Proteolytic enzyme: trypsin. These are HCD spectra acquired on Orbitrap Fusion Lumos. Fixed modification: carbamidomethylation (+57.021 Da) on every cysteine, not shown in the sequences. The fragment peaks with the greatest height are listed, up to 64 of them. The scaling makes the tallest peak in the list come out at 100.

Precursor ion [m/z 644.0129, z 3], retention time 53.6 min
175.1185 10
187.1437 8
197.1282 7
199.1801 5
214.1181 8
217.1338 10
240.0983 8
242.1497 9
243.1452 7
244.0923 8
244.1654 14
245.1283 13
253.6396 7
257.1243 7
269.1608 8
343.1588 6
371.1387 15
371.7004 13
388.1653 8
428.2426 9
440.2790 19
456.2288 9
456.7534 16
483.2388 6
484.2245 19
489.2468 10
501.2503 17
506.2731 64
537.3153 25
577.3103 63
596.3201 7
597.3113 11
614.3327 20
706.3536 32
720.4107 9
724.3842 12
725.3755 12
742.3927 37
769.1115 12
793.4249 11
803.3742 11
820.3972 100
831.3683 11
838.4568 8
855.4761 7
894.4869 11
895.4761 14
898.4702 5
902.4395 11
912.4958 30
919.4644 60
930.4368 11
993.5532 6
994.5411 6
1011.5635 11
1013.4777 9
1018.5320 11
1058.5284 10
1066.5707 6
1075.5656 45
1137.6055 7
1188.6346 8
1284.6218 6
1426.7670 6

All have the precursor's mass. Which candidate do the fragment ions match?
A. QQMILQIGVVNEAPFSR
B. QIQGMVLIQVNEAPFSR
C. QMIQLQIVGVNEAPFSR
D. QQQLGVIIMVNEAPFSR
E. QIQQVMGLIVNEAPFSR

The peptide is QQMILQIGVVNEAPFSR (A).

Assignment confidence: 0.99
Peaks accounted for: 820.3972 (y(7)) | 506.2731 (y(4)) | 577.3103 (y(5)) | 919.4644 (y(8)) | 742.3927 (b(6)) | 706.3536 (y(6)) | 912.4958 (b(8)) | 614.3327 (b(5)) | 484.2245 (b(4)-NH3) | 501.2503 (b(4)) | 371.1387 (b(3)-NH3) | 895.4761 (b(8)-NH3) | 245.1283 (PF internal) | 724.3842 (b(6)-H2O) | 597.3113 (b(5)-NH3) | 894.4869 (b(8)-H2O) | 803.3742 (y(7)-NH3) | 1011.5635 (b(9)) | 902.4395 (y(8)-NH3) | 1018.5320 (y(9)) | 175.1185 (y(1)) | 489.2468 (y(4)-NH3) | 1058.5284 (y(10)-NH3) | 217.1338 (PF-CO internal) | 242.1497 (LQ internal) | 1188.6346 (y(11)) | 214.1181 (VN internal) | 244.0923 (NE internal) | 240.0983 (b(2)-NH3) | 838.4568 (b(7)-NH3) | 388.1653 (b(3)) | 253.6396 (y(4)++) | 257.1243 (b(2)) | 855.4761 (b(7)) | 596.3201 (b(5)-H2O) | 343.1588 (VNE internal) | 994.5411 (b(9)-NH3) | 993.5532 (b(9)-H2O) | 483.2388 (b(4)-H2O)